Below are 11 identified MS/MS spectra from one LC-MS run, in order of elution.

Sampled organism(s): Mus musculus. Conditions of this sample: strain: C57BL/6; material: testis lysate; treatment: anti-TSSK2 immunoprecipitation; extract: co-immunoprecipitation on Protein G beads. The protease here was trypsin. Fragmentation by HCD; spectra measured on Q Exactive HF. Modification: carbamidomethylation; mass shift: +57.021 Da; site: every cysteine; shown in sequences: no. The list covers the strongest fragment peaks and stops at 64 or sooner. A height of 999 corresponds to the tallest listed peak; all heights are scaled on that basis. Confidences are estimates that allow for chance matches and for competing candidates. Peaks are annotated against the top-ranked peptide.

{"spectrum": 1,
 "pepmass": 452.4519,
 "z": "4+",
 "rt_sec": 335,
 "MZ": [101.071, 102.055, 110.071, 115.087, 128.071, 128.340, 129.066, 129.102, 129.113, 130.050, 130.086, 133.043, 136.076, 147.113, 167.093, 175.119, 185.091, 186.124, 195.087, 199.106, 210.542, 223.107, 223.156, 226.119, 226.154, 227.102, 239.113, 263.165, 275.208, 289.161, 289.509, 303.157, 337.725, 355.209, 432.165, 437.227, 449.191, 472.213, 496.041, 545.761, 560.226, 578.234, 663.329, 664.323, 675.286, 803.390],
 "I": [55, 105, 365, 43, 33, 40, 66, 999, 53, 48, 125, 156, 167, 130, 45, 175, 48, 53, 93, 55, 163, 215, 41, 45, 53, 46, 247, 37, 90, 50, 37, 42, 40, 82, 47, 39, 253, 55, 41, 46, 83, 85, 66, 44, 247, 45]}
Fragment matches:
- 175.119: y1 +R
- 289.161: y2 +N
- 449.191: y3 +C
- 578.234: y4 +E
- 675.286: y5 +P
- 239.113: b2 +TH
- 432.165: y3-NH3
- 560.226: y4-H2O
- 101.071: imm Q
- 102.055: imm E
- 110.071: imm H
- 129.113: imm R
- 133.043: imm C(cam)
Proposed peptide: THSGQRPHACPECNR
Match confidence: 90%
Also possible: nothing close
Calculated mass: 1805.7798 Da
Mass error: -0.7 ppm
Intensity explained: 38%
Taxon: Mus musculus
Order not shown by the fragments: T1-H2, S3-C10

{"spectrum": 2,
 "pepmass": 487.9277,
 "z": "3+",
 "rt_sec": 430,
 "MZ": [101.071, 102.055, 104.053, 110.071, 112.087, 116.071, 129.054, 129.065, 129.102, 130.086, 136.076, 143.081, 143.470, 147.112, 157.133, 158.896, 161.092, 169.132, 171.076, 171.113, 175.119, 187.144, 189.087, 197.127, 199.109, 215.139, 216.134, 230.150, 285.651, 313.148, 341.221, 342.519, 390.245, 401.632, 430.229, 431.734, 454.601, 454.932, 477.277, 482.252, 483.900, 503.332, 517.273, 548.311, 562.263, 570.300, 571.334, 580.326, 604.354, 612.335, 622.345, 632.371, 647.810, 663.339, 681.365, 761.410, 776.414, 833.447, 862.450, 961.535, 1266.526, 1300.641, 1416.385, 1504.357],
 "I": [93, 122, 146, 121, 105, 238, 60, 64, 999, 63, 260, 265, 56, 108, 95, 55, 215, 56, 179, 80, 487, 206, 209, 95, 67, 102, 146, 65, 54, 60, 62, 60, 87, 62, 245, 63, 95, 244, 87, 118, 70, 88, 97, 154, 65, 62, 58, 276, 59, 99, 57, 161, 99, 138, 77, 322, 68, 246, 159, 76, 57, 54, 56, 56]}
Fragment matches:
- 175.119: y1 +R
- 390.245: y3 +SK
- 477.277: y4 +S
- 548.311: y5 +A
- 663.339: y6 +D
- 776.414: y7 +L
- 833.447: y8 +G
- 961.535: y9 +K
- 580.326: y11²⁺ +PT
- 189.087: b2 +ST
- 171.076: b2-H2O
- 161.092: a2
- 482.252: precursor-NH3³⁺
- 313.148: int. TNP
- 612.335: int. PTKGLD
- 112.087: imm R-NH3
Proposed peptide: STNPTKGLDASSKR
Match confidence: 99%
Also possible: nothing close
Calculated mass: 1460.7583 Da
Mass error: +2.0 ppm
Intensity explained: 30%
Taxon: Mus musculus
Order not shown by the fragments: S1-T2, P4-T5, S12-K13

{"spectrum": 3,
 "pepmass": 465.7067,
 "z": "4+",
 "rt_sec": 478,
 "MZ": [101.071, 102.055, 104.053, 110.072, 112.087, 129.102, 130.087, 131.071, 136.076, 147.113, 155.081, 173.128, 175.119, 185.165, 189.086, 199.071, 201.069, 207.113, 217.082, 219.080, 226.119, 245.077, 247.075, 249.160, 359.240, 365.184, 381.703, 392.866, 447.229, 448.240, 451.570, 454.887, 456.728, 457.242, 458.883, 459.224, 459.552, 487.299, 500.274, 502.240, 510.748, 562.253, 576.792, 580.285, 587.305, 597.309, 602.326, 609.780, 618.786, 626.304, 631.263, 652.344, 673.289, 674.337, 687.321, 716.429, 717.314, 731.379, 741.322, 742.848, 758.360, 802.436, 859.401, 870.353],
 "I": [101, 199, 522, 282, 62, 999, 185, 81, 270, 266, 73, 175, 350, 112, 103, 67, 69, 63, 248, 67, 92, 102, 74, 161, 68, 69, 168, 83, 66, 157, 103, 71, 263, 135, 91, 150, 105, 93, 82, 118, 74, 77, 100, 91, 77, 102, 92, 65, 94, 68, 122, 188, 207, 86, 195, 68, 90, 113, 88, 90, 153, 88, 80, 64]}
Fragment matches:
- 147.113: y1 +K
- 365.184: y3 +SM
- 502.240: y4 +H
- 687.321: y6 +GQ
- 758.360: y7 +A
- 859.401: y8 +T
- 742.848: y13²⁺
- 247.075: b2 +MD
- 129.102: y1-H2O
- 130.087: y1-NH3
- 741.322: y7-NH3
- 219.080: a2
- 101.071: imm Q
- 102.055: imm E
- 104.053: imm M
- 110.072: imm H
- 112.087: imm R-NH3
Proposed peptide: MDEDRPQETAGQHSMK
Match confidence: 99%
Also possible: nothing close
Calculated mass: 1858.7938 Da
Mass error: +2.1 ppm
Intensity explained: 39%
Taxon: Mus musculus
Order not shown by the fragments: M1-D2, D4-E8, G11-Q12, S14-M15

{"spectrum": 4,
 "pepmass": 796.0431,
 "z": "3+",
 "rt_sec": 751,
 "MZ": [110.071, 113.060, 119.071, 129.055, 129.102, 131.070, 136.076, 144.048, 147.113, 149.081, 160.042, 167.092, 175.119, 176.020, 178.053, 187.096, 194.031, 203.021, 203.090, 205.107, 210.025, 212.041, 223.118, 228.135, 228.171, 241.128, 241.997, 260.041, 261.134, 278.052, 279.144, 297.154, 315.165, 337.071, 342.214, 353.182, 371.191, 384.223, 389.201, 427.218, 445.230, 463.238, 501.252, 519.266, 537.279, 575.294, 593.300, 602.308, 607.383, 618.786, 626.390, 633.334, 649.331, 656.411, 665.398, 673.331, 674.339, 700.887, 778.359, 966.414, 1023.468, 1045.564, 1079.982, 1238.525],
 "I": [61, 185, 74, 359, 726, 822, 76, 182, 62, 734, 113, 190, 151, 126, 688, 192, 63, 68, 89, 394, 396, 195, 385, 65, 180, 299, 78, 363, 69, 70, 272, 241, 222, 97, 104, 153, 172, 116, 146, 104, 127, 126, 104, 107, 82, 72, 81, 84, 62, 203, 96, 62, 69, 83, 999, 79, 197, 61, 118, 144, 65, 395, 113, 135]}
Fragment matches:
- 175.119: y1 +R
- 674.339: y5
- 1238.525: y10
- 966.414: y17²⁺
- 1079.982: y19²⁺ +NI
- 228.171: b2 +VK
- 342.214: b3 +N
- 136.076: imm Y
Proposed peptide: VKNIGYESASVSSTCEPCKNR
Match confidence: 90%
Also possible: nothing close
Calculated mass: 2385.1053 Da
Mass error: +0.9 ppm
Intensity explained: 9%
Taxon: Mus musculus
Order not shown by the fragments: V1-K2, G5-V11, S12-E16, P17-N20

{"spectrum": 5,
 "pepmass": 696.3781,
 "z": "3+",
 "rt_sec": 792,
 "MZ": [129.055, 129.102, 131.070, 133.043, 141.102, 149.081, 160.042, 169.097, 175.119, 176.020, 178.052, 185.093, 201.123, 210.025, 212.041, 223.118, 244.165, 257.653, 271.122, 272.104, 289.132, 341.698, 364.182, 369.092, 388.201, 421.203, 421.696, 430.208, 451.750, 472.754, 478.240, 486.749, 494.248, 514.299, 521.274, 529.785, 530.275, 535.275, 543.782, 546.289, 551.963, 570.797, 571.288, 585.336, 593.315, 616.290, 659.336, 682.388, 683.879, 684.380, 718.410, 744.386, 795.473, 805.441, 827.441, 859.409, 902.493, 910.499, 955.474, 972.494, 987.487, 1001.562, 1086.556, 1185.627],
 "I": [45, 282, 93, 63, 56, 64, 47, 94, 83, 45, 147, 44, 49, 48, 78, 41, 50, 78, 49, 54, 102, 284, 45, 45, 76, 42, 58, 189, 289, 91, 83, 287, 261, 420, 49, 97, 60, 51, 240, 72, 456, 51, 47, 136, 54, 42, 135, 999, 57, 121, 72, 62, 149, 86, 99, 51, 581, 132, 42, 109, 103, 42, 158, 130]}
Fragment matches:
- 244.165: y2 +PK
- 718.410: y7
- 805.441: y8 +S
- 902.493: y9 +P
- 451.750: y9²⁺
- 1001.562: y10 +V
- 530.275: b4
- 987.487: b8
- 494.248: b8²⁺
- 1086.556: b9 +V
- 543.782: b9²⁺
- 1185.627: b10 +V
- 593.315: b10²⁺
- 129.102: y1-H2O
Proposed peptide: KTHYLTQDVVPSTSASKPK
Match confidence: 90%
Also possible: nothing close
Calculated mass: 2086.1059 Da
Mass error: +3.2 ppm
Intensity explained: 29%
Order not shown by the fragments: K1-Y4, L5-D8, T13-K17, P18-K19

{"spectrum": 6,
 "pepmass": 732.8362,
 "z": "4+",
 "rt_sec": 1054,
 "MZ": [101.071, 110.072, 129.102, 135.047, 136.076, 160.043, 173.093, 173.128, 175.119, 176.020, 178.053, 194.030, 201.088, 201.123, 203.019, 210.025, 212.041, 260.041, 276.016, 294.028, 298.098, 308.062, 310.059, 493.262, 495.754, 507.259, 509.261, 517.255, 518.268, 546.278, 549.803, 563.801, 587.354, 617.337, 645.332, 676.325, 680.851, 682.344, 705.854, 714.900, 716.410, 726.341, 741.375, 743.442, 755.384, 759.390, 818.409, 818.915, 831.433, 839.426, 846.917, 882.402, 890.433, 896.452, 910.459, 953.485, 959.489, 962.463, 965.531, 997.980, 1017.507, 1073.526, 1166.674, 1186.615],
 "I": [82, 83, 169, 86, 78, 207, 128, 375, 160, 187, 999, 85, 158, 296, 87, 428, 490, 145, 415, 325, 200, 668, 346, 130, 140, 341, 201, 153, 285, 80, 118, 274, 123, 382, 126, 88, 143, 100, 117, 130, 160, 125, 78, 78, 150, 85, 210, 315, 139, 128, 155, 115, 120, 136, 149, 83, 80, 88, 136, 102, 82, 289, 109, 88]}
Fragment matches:
- 175.119: y1 +R
- 518.268: y4 +NQT
- 617.337: y5 +V
- 716.410: y6 +V
- 831.433: y7 +D
- 959.489: y8 +Q
- 201.088: b2 +AE
- 962.463: b9
- 173.093: a2
- 101.071: imm Q
- 110.072: imm H
Proposed peptide: AEISHHISSCDDKSCIEQDVVNQTR
Match confidence: 90%
Also possible: nothing close
Calculated mass: 2927.3138 Da
Mass error: +0.7 ppm
Intensity explained: 14%
Taxon: Mus musculus
Order not shown by the fragments: A1-E2, I3-S9, C10-E17, N22-T24
Further peaks fit a co-eluting peptide: KRHEMPPHIYAITDTAYR (3+, m/z 733.71): b5 682.344, y6 726.341, y7 839.426, y8 910.459, y9 1073.526, y10 1186.615

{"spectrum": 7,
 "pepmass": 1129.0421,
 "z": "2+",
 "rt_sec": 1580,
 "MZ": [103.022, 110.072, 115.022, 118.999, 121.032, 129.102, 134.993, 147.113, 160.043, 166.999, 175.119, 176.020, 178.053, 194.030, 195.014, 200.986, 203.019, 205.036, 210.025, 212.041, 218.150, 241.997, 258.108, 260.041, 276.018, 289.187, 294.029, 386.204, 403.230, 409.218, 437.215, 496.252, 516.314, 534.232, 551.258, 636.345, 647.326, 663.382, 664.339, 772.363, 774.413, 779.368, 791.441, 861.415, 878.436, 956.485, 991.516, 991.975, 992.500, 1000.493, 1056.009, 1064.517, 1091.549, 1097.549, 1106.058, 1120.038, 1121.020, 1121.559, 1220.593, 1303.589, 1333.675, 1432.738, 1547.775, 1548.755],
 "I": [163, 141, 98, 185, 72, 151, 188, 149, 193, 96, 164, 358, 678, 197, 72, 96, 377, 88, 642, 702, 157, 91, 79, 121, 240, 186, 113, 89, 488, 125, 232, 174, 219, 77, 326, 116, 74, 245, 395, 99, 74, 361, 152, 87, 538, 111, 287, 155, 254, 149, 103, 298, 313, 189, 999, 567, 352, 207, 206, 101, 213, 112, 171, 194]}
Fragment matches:
- 175.119: y1 +R
- 496.252: y4 +YAS
- 772.363: y6 +FE
- 1303.589: y11
- 1000.493: y17²⁺
- 1064.517: y18²⁺ +Q
- 258.108: b2 +EQ
- 991.975: y17-NH3²⁺
- 1056.009: y18-NH3²⁺
- 1120.038: precursor-H2O²⁺
Proposed peptide: EQPPRFAQPGTFEFEYASR
Match confidence: 90%
Also possible: nothing close
Calculated mass: 2256.0600 Da
Mass error: +4.3 ppm
Intensity explained: 13%
Taxon: Mus musculus
Order not shown by the fragments: P3-Q8, P9-E13, F14-E15, Y16-S18

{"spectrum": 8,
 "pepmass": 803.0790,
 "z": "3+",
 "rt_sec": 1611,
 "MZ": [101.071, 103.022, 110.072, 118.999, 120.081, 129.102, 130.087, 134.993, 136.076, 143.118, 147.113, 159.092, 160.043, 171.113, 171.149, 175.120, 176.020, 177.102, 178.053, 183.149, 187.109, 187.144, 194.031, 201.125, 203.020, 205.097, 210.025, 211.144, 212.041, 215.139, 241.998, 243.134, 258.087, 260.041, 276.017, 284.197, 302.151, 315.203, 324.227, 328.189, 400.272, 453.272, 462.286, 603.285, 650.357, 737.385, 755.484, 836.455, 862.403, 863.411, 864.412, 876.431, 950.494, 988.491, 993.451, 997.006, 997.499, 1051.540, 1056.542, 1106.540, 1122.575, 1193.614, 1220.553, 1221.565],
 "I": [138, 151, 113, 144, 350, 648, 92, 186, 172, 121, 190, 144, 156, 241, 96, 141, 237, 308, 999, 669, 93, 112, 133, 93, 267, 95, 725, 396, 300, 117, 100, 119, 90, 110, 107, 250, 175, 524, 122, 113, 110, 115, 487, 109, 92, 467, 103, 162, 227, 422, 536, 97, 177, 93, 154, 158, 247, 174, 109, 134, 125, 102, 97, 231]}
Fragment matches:
- 147.113: y1 +K
- 315.203: y3 +PA
- 650.357: y6 +TSF
- 737.385: y7 +S
- 836.455: y8 +V
- 950.494: y9 +N
- 1051.540: y10 +T
- 1122.575: y11 +A
- 1193.614: y12 +A
- 997.006: y19²⁺
- 205.097: b2 +GF
- 302.151: b3 +P
- 129.102: y1-H2O
- 130.087: y1-NH3
- 201.125: y2-NH3
- 988.491: y19-NH3²⁺
- 177.102: a2
- 324.227: int. PIL
- 453.272: int. PILE
- 101.071: imm Q
- 120.081: imm F
- 997.499: y19²⁺ 13C
Proposed peptide: GFPILEADDKQAATNVSTSFPAK
Match confidence: 99%
Also possible: nothing close
Calculated mass: 2406.2067 Da
Mass error: +3.5 ppm
Intensity explained: 33%
Taxon: Mus musculus
Order not shown by the fragments: G1-F2, L5-Q11, T18-F20, P21-A22

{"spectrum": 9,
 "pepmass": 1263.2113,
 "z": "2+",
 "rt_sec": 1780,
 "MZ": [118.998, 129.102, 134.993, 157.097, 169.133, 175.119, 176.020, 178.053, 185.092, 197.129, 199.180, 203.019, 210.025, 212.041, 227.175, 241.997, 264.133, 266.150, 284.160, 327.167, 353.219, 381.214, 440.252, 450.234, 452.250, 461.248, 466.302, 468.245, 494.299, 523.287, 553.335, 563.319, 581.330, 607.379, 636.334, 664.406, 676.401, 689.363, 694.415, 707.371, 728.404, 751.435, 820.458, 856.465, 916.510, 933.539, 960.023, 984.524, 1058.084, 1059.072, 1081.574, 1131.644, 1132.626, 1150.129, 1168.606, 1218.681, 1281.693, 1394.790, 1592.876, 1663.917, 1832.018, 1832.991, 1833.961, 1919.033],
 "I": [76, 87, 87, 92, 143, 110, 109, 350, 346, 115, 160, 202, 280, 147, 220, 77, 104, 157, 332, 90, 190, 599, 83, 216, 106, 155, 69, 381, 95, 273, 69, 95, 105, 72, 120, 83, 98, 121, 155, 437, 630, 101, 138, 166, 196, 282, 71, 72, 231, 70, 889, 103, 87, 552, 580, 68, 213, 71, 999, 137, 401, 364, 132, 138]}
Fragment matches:
- 175.119: y1 +R
- 461.248: y4 +GQT
- 728.404: y7 +PGL
- 856.465: y9 +GA
- 984.524: y11 +GA
- 1081.574: y12 +P
- 1168.606: y13 +S
- 1281.693: y14 +L
- 1394.790: y15 +L
- 1592.876: y17 +PT
- 1663.917: y18 +A
- 1832.018: y20 +PA
- 916.510: y20²⁺
- 1919.033: y21 +S
- 960.023: y21²⁺
- 1058.084: y23²⁺ +PV
- 1150.129: y25²⁺ +PS
- 227.175: b2 +IL
- 607.379: b6
- 694.415: b7 +S
- 933.539: b10 +PAA
- 1131.644: b12 +PT
- 676.401: b7-H2O
- 199.180: a2
- 157.097: int. PS-CO
- 169.133: int. PV-CO
- 185.092: int. PS
- 197.129: int. PV
- 266.150: int. SPV-H2O
- 284.160: int. SPV
- 327.167: int. SPAA
- 381.214: int. PSPV
- 452.250: int. PVSPA
- 468.245: int. PSPVS
- 523.287: int. PVSPAA
Proposed peptide: ILPSPVSPAAPTLLSPGAGAPGLGQTR
Match confidence: 99%
Also possible: nothing close
Calculated mass: 2524.4013 Da
Mass error: +2.7 ppm
Intensity explained: 69%
Taxon: Mus musculus
Order not shown by the fragments: P3-S4, P5-V6, P8-A9, P11-T12, G17-A18, G19-A20, P21-L23, G24-T26

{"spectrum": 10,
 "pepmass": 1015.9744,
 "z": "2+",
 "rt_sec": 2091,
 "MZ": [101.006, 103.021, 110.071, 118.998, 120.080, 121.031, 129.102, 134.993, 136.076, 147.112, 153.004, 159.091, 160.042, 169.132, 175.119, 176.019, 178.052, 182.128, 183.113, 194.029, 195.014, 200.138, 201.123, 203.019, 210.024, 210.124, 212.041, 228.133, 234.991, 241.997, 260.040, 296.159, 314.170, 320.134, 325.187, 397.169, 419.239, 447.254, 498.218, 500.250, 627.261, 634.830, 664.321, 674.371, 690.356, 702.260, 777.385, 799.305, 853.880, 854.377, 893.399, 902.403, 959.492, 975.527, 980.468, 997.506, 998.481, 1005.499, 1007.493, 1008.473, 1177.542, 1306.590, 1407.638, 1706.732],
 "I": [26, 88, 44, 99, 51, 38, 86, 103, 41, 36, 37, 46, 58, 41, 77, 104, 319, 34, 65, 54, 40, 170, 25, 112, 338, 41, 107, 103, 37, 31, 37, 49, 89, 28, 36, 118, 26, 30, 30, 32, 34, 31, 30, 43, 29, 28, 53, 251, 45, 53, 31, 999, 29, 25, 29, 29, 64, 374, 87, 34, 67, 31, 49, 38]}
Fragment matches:
- 175.119: y1 +R
- 419.239: y3 +LM
- 664.321: y5 +NM
- 1005.499: y8 +PLM
- 1177.542: y10 +GD
- 1306.590: y11 +E
- 1407.638: y12 +T
- 1706.732: y15 +PSD
- 853.880: y15²⁺
- 902.403: y16²⁺ +P
- 228.133: b2 +QV
- 325.187: b3 +P
- 854.377: b8
- 210.124: b2-H2O
- 893.399: b9-H2O
- 200.138: a2
- 397.169: int. PPSD
- 498.218: int. PPSDT
- 627.261: int. PPSDTE
Proposed peptide: QVPPSDTEGDPLMNMLMR
Match confidence: 99%
Also possible: nothing close
Calculated mass: 2029.9271 Da
Mass error: +3.5 ppm
Intensity explained: 43%
Taxon: Mus musculus
Order not shown by the fragments: Q1-V2, P4-D6, G9-D10, P11-M13, N14-M15, L16-M17

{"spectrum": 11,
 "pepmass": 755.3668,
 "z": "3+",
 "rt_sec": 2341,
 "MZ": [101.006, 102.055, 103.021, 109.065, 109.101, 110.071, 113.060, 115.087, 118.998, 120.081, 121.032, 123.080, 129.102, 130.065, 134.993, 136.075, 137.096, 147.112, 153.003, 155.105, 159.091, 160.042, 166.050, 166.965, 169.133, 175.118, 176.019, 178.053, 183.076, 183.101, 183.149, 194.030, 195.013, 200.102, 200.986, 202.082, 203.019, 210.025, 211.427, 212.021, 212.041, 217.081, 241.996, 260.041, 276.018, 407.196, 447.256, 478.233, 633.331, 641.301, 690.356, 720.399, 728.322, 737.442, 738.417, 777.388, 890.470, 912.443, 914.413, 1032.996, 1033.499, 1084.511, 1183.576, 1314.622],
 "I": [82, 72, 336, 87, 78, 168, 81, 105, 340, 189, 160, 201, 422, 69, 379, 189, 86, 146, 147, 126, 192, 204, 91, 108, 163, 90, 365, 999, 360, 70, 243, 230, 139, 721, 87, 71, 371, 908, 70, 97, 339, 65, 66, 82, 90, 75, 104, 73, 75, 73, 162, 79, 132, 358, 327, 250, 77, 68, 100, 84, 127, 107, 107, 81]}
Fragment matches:
- 147.112: y1 +K
- 407.196: y3 +ME
- 478.233: y4 +A
- 641.301: y5 +Y
- 728.322: y6 +S
- 914.413: y7 +W
- 1084.511: y9 +GL
- 1183.576: y10 +V
- 1314.622: y11 +M
- 1032.996: y18²⁺
- 200.102: b2 +AQ
- 129.102: y1-H2O
- 183.076: b2-NH3
- 102.055: imm E
- 110.071: imm H
- 136.075: imm Y
- 159.091: imm W
- 1033.499: y18²⁺ 13C
Proposed peptide: AQIDSNIAHMVGLWSYAMEK
Match confidence: 99%
Also possible: nothing close
Calculated mass: 2263.0766 Da
Mass error: +0.9 ppm
Intensity explained: 27%
Taxon: Mus musculus
Order not shown by the fragments: A1-Q2, I3-H9, G12-L13, M18-E19